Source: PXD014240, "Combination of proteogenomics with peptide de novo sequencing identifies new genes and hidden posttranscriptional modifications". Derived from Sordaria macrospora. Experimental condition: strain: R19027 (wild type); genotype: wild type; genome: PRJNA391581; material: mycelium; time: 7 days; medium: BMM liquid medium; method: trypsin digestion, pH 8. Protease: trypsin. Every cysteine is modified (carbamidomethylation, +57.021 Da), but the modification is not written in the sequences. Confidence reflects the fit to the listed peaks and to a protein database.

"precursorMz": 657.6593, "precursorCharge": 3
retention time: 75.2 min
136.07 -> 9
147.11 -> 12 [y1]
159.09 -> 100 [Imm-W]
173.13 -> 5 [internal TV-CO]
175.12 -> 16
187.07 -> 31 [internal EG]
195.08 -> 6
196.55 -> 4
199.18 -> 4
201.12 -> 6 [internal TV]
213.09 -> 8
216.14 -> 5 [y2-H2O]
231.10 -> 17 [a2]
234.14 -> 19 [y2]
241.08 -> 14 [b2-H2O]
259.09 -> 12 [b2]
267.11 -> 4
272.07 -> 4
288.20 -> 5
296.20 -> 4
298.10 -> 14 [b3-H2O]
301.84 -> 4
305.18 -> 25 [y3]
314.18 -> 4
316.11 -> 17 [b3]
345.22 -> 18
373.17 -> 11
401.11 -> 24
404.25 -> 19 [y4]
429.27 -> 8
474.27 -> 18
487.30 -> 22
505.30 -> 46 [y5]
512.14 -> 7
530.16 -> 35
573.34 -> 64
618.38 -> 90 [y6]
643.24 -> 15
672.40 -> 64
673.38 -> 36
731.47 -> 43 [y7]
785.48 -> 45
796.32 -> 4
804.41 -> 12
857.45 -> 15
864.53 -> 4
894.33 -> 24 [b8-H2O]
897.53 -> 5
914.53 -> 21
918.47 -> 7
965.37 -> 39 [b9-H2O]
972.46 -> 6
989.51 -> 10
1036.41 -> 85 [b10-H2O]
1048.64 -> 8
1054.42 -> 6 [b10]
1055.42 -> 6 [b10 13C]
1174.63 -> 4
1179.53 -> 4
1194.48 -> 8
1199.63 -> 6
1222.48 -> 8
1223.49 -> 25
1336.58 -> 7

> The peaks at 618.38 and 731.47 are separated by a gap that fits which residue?
Delta = 113.09; match: leucine or isoleucine (L/I) (residue mass 113.08).

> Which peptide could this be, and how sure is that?
1. EEGGTWHDAAWLLTVASK: confident, 99%